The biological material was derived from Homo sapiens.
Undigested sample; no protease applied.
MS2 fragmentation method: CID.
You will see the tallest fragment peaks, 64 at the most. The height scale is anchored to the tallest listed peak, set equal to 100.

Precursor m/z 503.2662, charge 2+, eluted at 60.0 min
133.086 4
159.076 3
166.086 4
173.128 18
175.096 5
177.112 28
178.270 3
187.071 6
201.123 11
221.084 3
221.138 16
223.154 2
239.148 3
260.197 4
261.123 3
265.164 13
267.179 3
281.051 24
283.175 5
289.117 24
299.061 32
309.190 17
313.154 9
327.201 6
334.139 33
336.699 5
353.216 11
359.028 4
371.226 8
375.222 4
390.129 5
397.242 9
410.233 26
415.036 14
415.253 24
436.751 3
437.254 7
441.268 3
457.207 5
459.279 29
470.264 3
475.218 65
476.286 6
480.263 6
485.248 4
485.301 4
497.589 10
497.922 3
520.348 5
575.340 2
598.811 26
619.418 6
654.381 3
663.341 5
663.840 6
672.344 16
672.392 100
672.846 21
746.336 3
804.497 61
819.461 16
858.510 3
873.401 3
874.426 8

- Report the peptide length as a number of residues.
  The peptide is 9 residues long.

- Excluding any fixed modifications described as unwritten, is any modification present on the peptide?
  Nope.

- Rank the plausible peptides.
  DAFPSIDKI
Posterior probability: 99%

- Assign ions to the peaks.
  - y6, 672.392
- b3, 334.139
- y7^2, 410.233
- y7, 819.461
- b8, 874.426
- b2, 187.071
- y6^2, 336.699
- y3, 375.222
- y2, 260.197
- b7, 746.336
- a2, 159.076
- y6-H2O, 654.381
- y8-H2O^2, 436.751
- y5, 575.340
Further peaks fit a co-eluting peptide: SIGQVFLLK [z=2] - b2 201.123, y4 520.348, y5 619.418, y7 804.497, b8 858.510